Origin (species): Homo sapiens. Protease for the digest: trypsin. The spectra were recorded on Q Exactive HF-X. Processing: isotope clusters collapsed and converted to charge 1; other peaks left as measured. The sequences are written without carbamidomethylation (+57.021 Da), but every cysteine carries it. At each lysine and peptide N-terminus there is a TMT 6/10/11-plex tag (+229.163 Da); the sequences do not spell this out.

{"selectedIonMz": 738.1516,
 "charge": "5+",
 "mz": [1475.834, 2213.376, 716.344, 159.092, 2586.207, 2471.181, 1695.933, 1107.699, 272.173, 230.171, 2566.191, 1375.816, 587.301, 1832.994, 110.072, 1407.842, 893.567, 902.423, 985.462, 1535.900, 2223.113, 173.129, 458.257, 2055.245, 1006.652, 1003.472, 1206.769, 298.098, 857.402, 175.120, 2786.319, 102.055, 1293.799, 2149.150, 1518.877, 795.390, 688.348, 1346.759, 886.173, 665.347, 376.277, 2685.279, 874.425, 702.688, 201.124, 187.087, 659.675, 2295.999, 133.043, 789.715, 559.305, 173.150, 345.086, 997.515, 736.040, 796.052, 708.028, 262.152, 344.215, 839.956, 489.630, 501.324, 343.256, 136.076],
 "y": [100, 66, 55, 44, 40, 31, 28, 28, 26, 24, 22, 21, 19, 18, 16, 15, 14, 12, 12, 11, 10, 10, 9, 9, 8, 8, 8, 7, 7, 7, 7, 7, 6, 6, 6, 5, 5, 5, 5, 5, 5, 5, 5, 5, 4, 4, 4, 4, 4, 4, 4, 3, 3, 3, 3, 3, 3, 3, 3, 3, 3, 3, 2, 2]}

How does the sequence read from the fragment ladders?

Precursor m/z 738.1516 at 5+ works out to 3685.722 Da neutral mass.

Start at 19.018 (water plus a proton) and follow the y series from the C-terminus:
y1 376.277: +357.259 = K(+229.16)
y3 893.567: +517.290 = a gap that fits C(+57.02) + K(+229.16) (order open)
y4 1006.652: +113.085 = L/I
y5 1107.699: +101.047 = T
y6 1206.769: +99.070 = V
y7 1293.799: +87.030 = S
y8 1407.842: +114.043 = N
y9 1535.900: +128.058 = Q
y10 1695.933: +160.033 = C(+57.02)
y11 1832.994: +137.061 = H
y ion 2223.113: +390.119 = an open gap
Delta (MH+ - last y): 1463.62 = an open gap

Start at 1.007 (a proton) and follow the b series from the N-terminus:
b1 344.215: +343.208 = N with the terminal +229.16
b2 458.257: +114.042 = N
b3 587.301: +129.044 = E
b4 716.344: +129.043 = E
b5 902.423: +186.079 = W
b6 1003.472: +101.049 = T

Across the two ladders, b 1003.472 to the complement of y 2223.113: 461.15 = an open gap

These steps get as far as NNEEWT{461.15}{390.119}HCQNSVTL{517.290}K, leaving the gaps open. Any L could be I.

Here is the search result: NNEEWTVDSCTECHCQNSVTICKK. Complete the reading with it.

461.15 = VDSC(+57.02) (calculated 461.158)
390.119 = TEC(+57.02) (calculated 390.121)
517.290 = C(+57.02)K(+229.16) (calculated 517.289)
Peptide mass: 3685.720 Da (calculated).

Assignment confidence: 0.99
What each peak is:
- 102.055: imm. E
- 110.072: imm. H
- 133.043: imm. C(cam)
- 159.092: imm. W
- 173.129: internal-TV-28
- 201.124: internal-TV
- 230.171: cleaved tag
- 298.098: internal-CH
- 344.215: b1
- 376.277: y1
- 458.257: b2
- 559.305: a3
- 587.301: b3
- 688.348: a4
- 708.028: y13^3
- 716.344: b4
- 839.956: y10-17^2
- 874.425: a5
- 893.567: y3
- 902.423: b5
- 985.462: b6-18
- 1003.472: b6
- 1006.652: y4
- 1107.699: y5
- 1206.769: y6
- 1293.799: y7
- 1407.842: y8
- 1518.877: y9-17
- 1535.900: y9
- 1695.933: y10
- 1832.994: y11
- 2223.113: y14